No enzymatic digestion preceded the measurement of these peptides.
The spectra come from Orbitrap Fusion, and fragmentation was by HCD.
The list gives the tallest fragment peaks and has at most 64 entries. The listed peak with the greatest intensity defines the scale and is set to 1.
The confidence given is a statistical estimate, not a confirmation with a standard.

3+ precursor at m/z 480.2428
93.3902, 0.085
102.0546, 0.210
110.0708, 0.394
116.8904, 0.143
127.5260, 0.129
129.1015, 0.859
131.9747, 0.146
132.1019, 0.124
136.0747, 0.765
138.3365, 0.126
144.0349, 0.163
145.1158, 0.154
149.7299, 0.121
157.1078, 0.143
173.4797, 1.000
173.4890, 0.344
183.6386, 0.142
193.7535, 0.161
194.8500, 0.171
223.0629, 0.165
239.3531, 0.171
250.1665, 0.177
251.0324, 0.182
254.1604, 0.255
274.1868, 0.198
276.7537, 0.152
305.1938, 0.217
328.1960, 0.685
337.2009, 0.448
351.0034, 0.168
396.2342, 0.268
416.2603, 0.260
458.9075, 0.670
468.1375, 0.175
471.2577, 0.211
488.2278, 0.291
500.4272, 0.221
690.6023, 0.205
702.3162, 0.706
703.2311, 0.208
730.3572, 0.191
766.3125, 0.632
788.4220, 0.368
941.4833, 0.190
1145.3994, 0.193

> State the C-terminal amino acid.
Leucine or isoleucine, symbol L/I.

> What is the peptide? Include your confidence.
RPM(ox)SYDEKRQL
Est. probability: 99%

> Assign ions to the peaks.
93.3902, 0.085 [unassigned]
102.0546, 0.210 [imm E]
110.0708, 0.394 [unassigned]
116.8904, 0.143 [unassigned]
127.5260, 0.129 [unassigned]
129.1015, 0.859 [unassigned]
131.9747, 0.146 [unassigned]
132.1019, 0.124 [y1+]
136.0747, 0.765 [imm Y]
138.3365, 0.126 [unassigned]
144.0349, 0.163 [unassigned]
145.1158, 0.154 [unassigned]
149.7299, 0.121 [unassigned]
157.1078, 0.143 [unassigned]
173.4797, 1.000 [unassigned]
173.4890, 0.344 [unassigned]
183.6386, 0.142 [unassigned]
193.7535, 0.161 [unassigned]
194.8500, 0.171 [unassigned]
223.0629, 0.165 [unassigned]
239.3531, 0.171 [unassigned]
250.1665, 0.177 [unassigned]
251.0324, 0.182 [unassigned]
254.1604, 0.255 [b2+]
274.1868, 0.198 [unassigned]
276.7537, 0.152 [unassigned]
305.1938, 0.217 [unassigned]
328.1960, 0.685 [y5-H2O++]
337.2009, 0.448 [y5++]
351.0034, 0.168 [unassigned]
396.2342, 0.268 [unassigned]
416.2603, 0.260 [y3+]
458.9075, 0.670 [prec-CH4SO+++]
468.1375, 0.175 [unassigned]
471.2577, 0.211 [unassigned]
488.2278, 0.291 [b4+]
500.4272, 0.221 [unassigned]
690.6023, 0.205 [unassigned]
702.3162, 0.706 [b6-CH4SO+]
703.2311, 0.208 [unassigned]
730.3572, 0.191 [unassigned]
766.3125, 0.632 [b6+]
788.4220, 0.368 [y6+]
941.4833, 0.190 [unassigned]
1145.3994, 0.193 [unassigned]

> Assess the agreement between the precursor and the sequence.
The calculated m/z equals 480.2418; accordingly, the error equals +2.2 ppm.

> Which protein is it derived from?
Bromodomain-containing protein 2 (BRD2, P25440), residues 640 to 650.

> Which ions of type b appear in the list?
b2, b4 and b6.

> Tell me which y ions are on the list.
y1, y3, y5 and y6.